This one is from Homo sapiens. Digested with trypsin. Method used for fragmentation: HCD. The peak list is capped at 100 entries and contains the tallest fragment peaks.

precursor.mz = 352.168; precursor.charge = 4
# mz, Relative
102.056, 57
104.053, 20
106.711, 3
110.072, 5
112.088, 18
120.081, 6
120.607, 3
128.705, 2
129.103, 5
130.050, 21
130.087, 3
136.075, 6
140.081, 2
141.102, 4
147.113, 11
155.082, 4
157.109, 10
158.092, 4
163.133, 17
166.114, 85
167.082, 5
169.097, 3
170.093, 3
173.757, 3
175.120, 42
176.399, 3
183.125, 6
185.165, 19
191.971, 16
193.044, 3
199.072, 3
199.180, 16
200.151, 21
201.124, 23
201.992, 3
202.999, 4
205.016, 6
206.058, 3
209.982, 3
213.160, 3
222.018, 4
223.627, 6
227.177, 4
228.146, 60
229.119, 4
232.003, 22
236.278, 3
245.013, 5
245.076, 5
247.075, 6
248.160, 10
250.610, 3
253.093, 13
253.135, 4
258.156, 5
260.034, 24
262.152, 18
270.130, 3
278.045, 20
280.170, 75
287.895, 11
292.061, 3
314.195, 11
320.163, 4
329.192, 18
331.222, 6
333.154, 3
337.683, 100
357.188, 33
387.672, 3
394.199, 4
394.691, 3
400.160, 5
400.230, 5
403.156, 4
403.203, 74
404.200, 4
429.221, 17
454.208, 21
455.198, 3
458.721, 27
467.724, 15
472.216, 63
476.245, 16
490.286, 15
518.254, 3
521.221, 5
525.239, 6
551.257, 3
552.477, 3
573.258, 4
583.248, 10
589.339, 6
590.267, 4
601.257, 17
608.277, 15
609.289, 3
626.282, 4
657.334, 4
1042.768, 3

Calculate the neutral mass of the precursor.
First m/z − 1.00728, then × 4: 1404.643 Da.

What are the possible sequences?
RAEDEMDLDRR (near certain)

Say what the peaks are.
337.683 [y5++], 166.114 [y2++], 280.170 [y4++], 403.203 [y6++], 472.216 [b4], 228.146 [b2], 102.056 [immonium E], 175.120 [y1], 357.188 [b3], 458.721 [y7-H2O++], 201.124 [int. DL-CO], 454.208 [b4-H2O], 200.151 [a2], 104.053 [immonium M], 112.088 [immonium R-NH3], 329.192 [a3], 429.221 [y3-NH3], 601.257 [b5], 467.724 [y7++], 314.195 [y2-NH3], 157.109 [y1-H2O], 583.248 [b5-H2O], 331.222 [y2], 525.239 [y8++], 223.627 [y3++], 247.075 [int. MD], 245.076 [int. ED], 657.334 [y5-NH3], 158.092 [y1-NH3], 394.199 [y6-H2O++], 229.119 [int. DL], 170.093 [b3-H2O++], 394.691 [y6-NH3++]

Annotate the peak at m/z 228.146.
m/z 228.146, ion b2, the first 2 residues (RA), charge 1+.